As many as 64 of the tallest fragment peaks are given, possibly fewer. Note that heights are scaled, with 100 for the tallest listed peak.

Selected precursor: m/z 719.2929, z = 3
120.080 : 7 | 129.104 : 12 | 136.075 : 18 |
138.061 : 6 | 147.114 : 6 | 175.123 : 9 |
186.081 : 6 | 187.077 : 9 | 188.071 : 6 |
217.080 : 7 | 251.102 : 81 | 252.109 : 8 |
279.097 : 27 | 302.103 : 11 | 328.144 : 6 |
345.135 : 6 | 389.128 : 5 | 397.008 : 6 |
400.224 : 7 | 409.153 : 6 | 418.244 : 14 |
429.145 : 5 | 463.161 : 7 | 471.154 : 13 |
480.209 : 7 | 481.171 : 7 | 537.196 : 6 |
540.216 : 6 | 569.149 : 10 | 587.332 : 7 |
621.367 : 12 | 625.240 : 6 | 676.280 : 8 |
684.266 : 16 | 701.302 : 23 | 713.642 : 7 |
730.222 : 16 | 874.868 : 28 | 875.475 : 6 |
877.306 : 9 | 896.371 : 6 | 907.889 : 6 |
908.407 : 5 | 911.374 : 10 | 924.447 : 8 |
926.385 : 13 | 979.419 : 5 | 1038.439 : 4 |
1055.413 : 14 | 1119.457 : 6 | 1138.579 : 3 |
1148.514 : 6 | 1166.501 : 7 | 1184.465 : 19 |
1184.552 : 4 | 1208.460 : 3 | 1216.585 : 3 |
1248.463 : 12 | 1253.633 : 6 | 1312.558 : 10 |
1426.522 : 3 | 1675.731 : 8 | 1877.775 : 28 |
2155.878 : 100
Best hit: DYSDGELKEELFC(+305.07)M(+15.99)R (low, 40%); alternatively something else (low, 60%)
Measured neutral mass: 2154.857 Da
Assigned peaks: 730.22 y3; 877.31 y4; 1248.46 y7; 1675.73 y11; 1877.78 y13; 279.10 b2; 908.41 b8; 1166.50 b10; 926.39 y5-CH4SO; 251.10 a2; 2155.88 parent; 120.08 imm F; 136.08 imm Y

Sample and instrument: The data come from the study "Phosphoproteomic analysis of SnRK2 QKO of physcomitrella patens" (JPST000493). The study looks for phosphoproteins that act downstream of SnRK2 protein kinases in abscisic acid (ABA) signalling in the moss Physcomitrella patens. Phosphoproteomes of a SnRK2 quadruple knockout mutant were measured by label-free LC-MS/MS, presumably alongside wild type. Phosphopeptide analysis by LC-MS/MS on a TripleTOF 5600; identification with Mascot and label-free quantification with Skyline. Recorded for this sample: organism: Physcomitrella patens. The enzyme used for digestion was trypsin. MS instrument: TripleTOF 5600.